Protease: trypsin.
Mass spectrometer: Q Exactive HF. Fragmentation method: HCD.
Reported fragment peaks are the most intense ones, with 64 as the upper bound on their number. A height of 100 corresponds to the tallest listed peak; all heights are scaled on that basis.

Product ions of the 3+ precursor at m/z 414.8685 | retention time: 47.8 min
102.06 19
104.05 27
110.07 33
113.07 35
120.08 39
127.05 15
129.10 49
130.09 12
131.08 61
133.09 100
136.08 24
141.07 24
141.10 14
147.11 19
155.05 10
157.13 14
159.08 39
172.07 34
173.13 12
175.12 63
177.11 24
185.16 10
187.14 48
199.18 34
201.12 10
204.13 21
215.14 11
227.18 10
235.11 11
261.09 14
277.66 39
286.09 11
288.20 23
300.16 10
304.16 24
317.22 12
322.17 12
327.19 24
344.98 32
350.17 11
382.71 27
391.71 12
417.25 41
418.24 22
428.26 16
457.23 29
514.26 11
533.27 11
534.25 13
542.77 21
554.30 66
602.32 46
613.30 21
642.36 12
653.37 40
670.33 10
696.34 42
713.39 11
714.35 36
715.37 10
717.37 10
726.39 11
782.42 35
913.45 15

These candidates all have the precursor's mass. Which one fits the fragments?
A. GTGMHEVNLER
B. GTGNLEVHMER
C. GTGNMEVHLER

Answer: C

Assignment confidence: very strong
What each peak is: imm E 102.06, imm M 104.05, imm H 110.07, a2 131.08, b2-H2O 141.07, b2 159.08, internal GN 172.07, y1 175.12, internal ME 261.09, y4^2+ 277.66, y2 304.16, y5^2+ 327.19, y6-H2O^2+ 382.71, y6^2+ 391.71, y3 417.25, y7^2+ 457.23, y8^2+ 514.26, y9-NH3^2+ 534.25, y9^2+ 542.77, y4 554.30, y5 653.37, y6 782.42, y7 913.45